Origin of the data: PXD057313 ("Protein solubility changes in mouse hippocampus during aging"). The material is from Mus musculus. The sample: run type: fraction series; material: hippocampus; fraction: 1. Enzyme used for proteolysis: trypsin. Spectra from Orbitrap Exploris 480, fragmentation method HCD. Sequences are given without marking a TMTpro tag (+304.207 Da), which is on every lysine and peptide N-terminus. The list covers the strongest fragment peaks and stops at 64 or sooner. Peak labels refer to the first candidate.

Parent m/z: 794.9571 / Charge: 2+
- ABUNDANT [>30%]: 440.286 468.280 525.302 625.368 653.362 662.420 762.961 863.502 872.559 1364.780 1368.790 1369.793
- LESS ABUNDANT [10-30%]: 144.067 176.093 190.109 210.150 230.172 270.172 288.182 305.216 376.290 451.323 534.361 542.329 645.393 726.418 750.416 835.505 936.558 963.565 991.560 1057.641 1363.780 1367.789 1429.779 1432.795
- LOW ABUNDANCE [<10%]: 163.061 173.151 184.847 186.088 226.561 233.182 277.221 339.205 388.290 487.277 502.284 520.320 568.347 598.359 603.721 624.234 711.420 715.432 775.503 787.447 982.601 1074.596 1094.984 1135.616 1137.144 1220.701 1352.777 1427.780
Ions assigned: {"451.323": "y1 +K", "598.359": "y2 +M(+15.99)", "726.418": "y3 +Q", "936.558": "y5 +PI", "468.280": "b1 +Y", "525.302": "b2 +G", "653.362": "b3 +Q", "750.416": "b4 +P", "863.502": "b5 +I", "991.560": "b6 +Q", "534.361": "y2-CH4SO", "662.420": "y3-CH4SO", "775.503": "y4-CH4SO", "872.559": "y5-CH4SO", "1057.641": "y7-CH4SO", "1074.596": "b7-CH4SO", "440.286": "a1", "625.368": "a3", "835.505": "a5", "963.565": "a6", "762.961": "p-CH4SO^2", "339.205": "QPI internal", "305.216": "intact tag"}
Best candidate: YGQPIQM(+15.99)K [99%]
Elemental formula: C59[13C]14H119N13[15N]4O19S | Monoisotopic mass: 1587.8940 Da | Cleavages seen: 7 of 7 | Organism: Mus musculus | Observed mass: 1587.900 Da